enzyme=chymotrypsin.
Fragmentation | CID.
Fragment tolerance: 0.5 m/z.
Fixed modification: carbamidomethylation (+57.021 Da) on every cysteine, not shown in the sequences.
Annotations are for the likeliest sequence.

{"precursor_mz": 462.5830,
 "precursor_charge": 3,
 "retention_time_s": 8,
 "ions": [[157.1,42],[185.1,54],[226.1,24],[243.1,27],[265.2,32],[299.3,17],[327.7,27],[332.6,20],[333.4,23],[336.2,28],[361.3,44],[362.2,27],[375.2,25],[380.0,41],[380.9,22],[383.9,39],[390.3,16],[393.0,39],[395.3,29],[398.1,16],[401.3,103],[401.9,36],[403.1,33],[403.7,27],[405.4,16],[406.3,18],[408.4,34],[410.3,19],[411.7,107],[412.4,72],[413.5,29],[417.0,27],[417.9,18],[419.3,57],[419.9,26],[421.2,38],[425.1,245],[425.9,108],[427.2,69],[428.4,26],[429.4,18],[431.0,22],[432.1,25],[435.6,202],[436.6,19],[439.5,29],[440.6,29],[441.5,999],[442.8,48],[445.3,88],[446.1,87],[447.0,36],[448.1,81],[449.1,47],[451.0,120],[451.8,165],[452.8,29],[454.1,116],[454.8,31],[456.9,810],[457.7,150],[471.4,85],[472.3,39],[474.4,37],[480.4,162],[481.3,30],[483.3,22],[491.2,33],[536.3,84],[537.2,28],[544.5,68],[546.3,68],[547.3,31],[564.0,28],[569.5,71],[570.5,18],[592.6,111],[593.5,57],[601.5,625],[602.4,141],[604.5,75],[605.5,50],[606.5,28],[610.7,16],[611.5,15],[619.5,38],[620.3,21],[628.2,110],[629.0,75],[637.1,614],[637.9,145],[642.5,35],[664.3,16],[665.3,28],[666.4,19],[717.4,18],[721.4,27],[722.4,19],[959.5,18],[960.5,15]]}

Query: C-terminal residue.
R = arginine.

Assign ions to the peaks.
y3 = 421.2, y4 = 536.3, y6 = 721.4, y7++ = 411.7, y8 = 959.5, y8++ = 480.4, y10++ = 601.5, y10+++ = 401.3, y11++ = 637.1, y11+++ = 425.1, b2 = 185.1, b6 = 665.3, y8-H2O++ = 471.4, y10-H2O++ = 592.6, b5-H2O = 546.3, precursor-H2O+++ = 456.9, y4 iso1 = 537.2

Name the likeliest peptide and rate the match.
IANKHTGKDM(ox)VR
Reliability: confident, 99%
Runners-up: none found